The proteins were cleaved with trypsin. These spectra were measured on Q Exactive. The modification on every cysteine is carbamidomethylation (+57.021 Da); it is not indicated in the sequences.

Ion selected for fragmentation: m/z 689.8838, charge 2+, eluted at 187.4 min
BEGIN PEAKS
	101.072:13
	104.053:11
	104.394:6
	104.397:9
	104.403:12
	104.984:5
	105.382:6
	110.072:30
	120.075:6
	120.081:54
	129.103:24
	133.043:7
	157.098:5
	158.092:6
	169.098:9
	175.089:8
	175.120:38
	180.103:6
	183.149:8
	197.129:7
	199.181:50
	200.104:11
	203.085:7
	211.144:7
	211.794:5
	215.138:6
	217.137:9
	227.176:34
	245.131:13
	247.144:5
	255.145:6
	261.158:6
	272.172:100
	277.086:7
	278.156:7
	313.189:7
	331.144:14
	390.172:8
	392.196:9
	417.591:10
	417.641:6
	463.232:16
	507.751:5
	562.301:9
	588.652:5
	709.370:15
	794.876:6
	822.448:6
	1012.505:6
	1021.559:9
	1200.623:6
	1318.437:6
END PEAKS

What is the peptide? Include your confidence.
ILMAQIFVANMK
Estimated confidence: confident, 99%

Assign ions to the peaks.
101.072 -> immonium Q | 104.053 -> immonium M | 120.081 -> immonium F | 129.103 -> y1-H2O | 199.181 -> a2 | 227.176 -> b2 | 278.156 -> y2 | 313.189 -> int AQI | 331.144 -> int MAQ | 392.196 -> y3 | 463.232 -> y4 | 562.301 -> y5 | 709.370 -> y6 | 822.448 -> y7 | 1021.559 -> y9